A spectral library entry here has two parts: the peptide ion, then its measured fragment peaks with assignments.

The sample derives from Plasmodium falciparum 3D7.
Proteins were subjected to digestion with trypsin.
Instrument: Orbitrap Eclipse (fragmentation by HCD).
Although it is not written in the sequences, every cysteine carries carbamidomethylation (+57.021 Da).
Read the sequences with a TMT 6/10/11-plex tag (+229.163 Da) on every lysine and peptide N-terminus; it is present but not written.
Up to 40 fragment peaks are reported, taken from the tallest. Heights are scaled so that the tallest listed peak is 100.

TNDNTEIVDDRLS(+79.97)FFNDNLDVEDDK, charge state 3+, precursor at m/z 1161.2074
110.071 9
120.081 7 immonium F
136.076 5
173.150 11
175.156 5
176.160 6
181.578 12
181.584 14
186.153 8
188.160 7
213.087 4
216.098 3
230.077 4
230.170 100 intact tag
248.181 6
255.109 3
303.223 4 a1
313.244 5
331.218 6 b1
376.276 43 y1
445.261 5 b2
488.303 3
491.302 14 y2
505.318 5
560.288 18 b3
604.387 4
606.329 6 y3
674.330 4 b4
735.371 4 y4
749.350 3
768.454 3
775.377 4 b5
800.473 3
834.440 7 y5
904.419 12 b6
1017.504 5 b7
1018.506 5 b7 isotope
1176.594 3 y8
1231.596 3 b9
1232.602 3 b9 isotope
P(correct): 99%